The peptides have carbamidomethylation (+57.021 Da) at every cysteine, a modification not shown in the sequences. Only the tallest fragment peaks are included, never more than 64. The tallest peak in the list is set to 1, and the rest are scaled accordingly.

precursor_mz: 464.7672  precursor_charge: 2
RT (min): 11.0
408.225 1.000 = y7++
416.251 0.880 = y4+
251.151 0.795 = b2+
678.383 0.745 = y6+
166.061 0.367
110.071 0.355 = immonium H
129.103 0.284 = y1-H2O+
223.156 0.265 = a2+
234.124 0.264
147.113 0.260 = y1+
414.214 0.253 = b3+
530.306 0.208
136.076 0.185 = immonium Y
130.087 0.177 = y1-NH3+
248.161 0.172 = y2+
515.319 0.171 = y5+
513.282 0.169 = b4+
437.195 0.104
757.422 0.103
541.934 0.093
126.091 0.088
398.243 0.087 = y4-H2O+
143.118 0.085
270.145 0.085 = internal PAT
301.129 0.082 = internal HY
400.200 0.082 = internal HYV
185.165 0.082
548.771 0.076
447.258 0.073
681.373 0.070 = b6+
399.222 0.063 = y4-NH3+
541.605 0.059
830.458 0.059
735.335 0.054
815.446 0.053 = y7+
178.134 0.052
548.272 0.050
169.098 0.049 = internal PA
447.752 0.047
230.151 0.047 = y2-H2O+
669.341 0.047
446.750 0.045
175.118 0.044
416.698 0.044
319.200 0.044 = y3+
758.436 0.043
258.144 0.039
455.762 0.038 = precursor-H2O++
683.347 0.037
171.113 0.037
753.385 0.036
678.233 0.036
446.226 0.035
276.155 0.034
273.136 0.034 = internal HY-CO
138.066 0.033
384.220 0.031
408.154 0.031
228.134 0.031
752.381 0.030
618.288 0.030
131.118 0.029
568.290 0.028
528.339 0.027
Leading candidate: LHYVPATK
Match confidence: very strong, 99%
Modifications: none
Molecular formula: C44H69N11O11
Calculated mass: 927.5178 Da
Bonds covered: 7 of 7
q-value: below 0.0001
From protein: L-amino-acid oxidase (IL4I1, Q96RQ9)
Position in protein: 347-354
Residues the ladder does not order: none

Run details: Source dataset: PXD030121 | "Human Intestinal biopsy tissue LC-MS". Organism of origin: Homo sapiens. Biopsy ground in liquid nitrogen, TCA/acetone precipitation, urea solubilisation, reduction/alkylation, trypsin digestion; EASY-nLC 1200 nanoflow LC, Orbitrap Exploris 480, label-free. Sample conditions: material: colon biopsy tissue; clinical group: severe ulcerative colitis; treatment: none (no infliximab history). Proteolytic enzyme: trypsin. Spectra were acquired by HCD fragmentation; the instrument was Orbitrap Exploris 480.